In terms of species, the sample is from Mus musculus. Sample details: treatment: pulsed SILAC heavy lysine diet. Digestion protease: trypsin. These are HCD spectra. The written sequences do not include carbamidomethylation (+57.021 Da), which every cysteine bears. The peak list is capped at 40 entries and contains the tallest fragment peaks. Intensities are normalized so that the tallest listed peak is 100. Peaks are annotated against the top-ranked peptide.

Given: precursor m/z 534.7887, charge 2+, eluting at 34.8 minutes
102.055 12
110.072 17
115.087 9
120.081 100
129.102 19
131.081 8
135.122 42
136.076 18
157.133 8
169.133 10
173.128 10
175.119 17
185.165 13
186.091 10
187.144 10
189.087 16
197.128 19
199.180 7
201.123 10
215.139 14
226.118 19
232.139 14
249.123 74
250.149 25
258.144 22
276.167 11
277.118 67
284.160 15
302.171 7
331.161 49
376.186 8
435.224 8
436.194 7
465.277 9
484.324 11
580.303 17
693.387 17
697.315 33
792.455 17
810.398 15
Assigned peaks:
331.161 y3
465.277 y4
580.303 y5
693.387 y6
792.455 y7
277.118 b2
376.186 b3
249.123 a2
226.118 int PQ
250.149 int DK(+6)
102.055 imm. E
120.081 imm. F
Peptide: FEVIDK(+6)PQS
Match confidence: very strong
Could also be: none
PTMs: a heavy SILAC label on K6
Precursor error: +3.2 ppm
Share of listed intensity explained: 51%
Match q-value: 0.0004
Protein: ATP synthase peripheral stalk subunit F6, mitochondrial (Atp5pf, P97450)
Protein positions: 100-108
Neutral mass: 1067.563 Da